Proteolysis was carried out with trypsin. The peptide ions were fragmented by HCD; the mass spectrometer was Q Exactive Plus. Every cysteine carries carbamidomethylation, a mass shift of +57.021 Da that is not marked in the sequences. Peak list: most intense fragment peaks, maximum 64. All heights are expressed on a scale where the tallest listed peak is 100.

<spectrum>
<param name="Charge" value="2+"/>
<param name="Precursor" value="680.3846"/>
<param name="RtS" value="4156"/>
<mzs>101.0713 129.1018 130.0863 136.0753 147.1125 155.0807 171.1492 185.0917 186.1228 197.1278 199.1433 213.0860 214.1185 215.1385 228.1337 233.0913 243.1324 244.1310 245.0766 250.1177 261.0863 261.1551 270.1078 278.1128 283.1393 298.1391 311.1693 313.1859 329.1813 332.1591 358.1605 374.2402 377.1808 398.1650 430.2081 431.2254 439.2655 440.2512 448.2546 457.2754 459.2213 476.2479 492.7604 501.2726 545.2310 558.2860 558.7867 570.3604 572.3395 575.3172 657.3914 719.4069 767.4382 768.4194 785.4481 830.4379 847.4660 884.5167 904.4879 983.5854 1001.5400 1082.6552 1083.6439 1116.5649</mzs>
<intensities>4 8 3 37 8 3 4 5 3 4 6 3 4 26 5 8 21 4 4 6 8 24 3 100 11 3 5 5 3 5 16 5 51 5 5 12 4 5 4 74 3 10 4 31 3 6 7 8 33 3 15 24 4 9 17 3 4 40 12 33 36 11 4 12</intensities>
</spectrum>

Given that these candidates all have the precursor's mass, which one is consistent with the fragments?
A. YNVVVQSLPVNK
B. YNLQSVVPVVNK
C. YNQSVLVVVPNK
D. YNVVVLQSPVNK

Answer: A
Tally of matched b and y ions: 13 for A, 4 for B, 5 for C and 11 for D.

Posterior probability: 0.99
Fragment annotation:
101.0713,immonium Q
129.1018,y1-H2O
130.0863,y1-NH3
136.0753,immonium Y
147.1125,y1
171.1492,internal VV-CO
186.1228,internal NV-CO
197.1278,internal PV
199.1433,internal VV
214.1185,internal NV
228.1337,internal VQ
244.1310,y2-NH3
250.1177,a2
261.0863,b2-NH3
261.1551,y2
278.1128,b2
311.1693,internal PVN
313.1859,internal NVV
329.1813,internal QSL
377.1808,b3
439.2655,y4-H2O
440.2512,y4-NH3
448.2546,a4
457.2754,y4
459.2213,b4-NH3
476.2479,b4
558.2860,b5-NH3
570.3604,y5
575.3172,b5
657.3914,y6
767.4382,y7-H2O
768.4194,y7-NH3
785.4481,y7
884.5167,y8
983.5854,y9
1082.6552,y10
Probably mixed in: IEDPGQFPTLGGK/2 at m/z 679.85, with b2 243.1324, b3 358.1605, y4 374.2402, y6 572.3395, y7 719.4069, y8 847.4660, y9 904.4879, y10 1001.5400, y11 1116.5649